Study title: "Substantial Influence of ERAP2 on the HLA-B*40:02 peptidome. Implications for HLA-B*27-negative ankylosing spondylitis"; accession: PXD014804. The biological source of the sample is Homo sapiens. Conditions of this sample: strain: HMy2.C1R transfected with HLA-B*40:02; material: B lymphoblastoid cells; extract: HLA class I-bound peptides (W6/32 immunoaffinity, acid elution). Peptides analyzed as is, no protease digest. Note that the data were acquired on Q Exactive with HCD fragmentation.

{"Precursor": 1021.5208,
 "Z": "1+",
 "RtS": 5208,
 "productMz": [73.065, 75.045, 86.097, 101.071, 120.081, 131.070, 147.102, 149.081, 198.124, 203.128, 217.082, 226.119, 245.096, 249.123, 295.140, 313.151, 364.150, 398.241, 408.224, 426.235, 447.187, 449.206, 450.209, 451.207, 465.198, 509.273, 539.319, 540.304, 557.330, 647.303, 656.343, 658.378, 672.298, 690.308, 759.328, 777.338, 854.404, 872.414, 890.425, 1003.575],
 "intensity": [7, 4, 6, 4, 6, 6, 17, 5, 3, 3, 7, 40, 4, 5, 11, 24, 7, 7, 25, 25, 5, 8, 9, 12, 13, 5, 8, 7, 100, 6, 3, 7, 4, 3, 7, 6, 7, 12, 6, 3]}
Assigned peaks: {"557.330": "y5", "658.378": "y6", "217.082": "b2", "364.150": "b3", "465.198": "b4", "690.308": "b6", "777.338": "b7", "890.425": "b8", "539.319": "y5-H2O", "540.304": "y5-NH3", "447.187": "b4-H2O", "672.298": "b6-H2O", "759.328": "b7-H2O", "872.414": "b8-H2O", "198.124": "internal PQ-CO", "226.119": "internal PQ", "249.123": "internal FT", "295.140": "internal PQS-H2O", "313.151": "internal PQS", "426.235": "internal PQSI", "86.097": "imm(L/I)", "101.071": "imm(Q)", "120.081": "imm(F)"}
Proposed peptide: SEFTPQSIL, very strong, 99%
Formula: C46H72N10O16
Calculated monoisotopic mass: 1020.5128 Da
Bond coverage: 6 of 8
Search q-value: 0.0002
Protein: Protein ELYS (AHCTF1, Q8WYP5)
Measured neutral mass: 1020.514 Da
Residues whose order the peaks leave open: S1-E2, P5-Q6